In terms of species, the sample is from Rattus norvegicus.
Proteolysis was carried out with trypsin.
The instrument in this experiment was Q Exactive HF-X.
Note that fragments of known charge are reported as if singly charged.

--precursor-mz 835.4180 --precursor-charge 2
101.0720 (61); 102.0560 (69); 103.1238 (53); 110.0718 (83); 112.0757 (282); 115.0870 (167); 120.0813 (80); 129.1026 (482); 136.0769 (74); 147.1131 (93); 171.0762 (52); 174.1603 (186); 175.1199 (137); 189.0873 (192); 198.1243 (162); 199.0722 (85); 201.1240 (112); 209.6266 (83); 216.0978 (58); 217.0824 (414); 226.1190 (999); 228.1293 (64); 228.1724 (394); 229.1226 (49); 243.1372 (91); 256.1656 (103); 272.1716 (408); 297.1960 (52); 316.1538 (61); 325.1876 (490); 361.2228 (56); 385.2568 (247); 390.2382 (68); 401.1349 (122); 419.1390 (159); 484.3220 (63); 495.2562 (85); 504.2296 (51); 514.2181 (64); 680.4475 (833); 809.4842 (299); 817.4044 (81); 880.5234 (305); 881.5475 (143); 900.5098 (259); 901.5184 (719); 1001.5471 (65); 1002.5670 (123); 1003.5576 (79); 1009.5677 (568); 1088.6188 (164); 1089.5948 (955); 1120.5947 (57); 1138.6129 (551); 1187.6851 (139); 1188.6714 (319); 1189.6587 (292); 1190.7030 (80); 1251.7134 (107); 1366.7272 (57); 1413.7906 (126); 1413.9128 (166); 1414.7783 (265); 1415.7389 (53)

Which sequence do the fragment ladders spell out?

Charge 2+ and m/z 835.4180 put the neutral mass of the precursor at 1668.821 Da.

y ions in order from the C-terminus, measured from water plus a proton (19.018):
y1 175.1199: +156.1021 = R
y2 272.1716: +97.0517 = P
y3 385.2568: +113.0852 = L/I
y4 484.3220: +99.0652 = V
y6 680.4475: +196.1255 = a mass that would fit P + V
y7 809.4842: +129.0367 = E
y8 880.5234: +71.0392 = A
y9 1009.5677: +129.0443 = E
y10 1138.6129: +129.0452 = E
y11 1251.7134: +113.1005 = L/I
y12 1366.7272: +115.0138 = D
Delta mass, final y ion to intact peptide (MH+): 303.10 = a gap, left open

The b ions, taken from the N-terminus, build up from a proton (1.007):
b2 217.0824: +216.0751 = a mass that would fit D + T, or E + S
b4 419.1390: +202.0566 = a mass that would fit D + S

Given the precursor mass, the b ion at 217.0824 and the y ion at 1366.7272 break bonds that are 87.03 apart: S

These singly charged ions give only part of the sequence: {216.0751}SDLEEAE{196.1255}VLPR. Each L may be isoleucine.

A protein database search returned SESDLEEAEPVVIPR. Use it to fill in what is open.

216.0751 = SE (calculated 216.075)
196.1255 = PV (calculated 196.121)
Peptide mass: 1668.821 Da (calculated).

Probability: 99%
Annotation: 102.0560 Imm-E, 175.1199 y1, 189.0873 a2, 199.0722 b2-H2O, 217.0824 b2, 272.1716 y2, 316.1538 int. SDL, 385.2568 y3, 401.1349 b4-H2O, 419.1390 b4, 484.3220 y4, 514.2181 b5-H2O, 680.4475 y6, 809.4842 y7, 880.5234 y8, 1009.5677 y9, 1120.5947 y10-H2O, 1138.6129 y10, 1251.7134 y11, 1366.7272 y12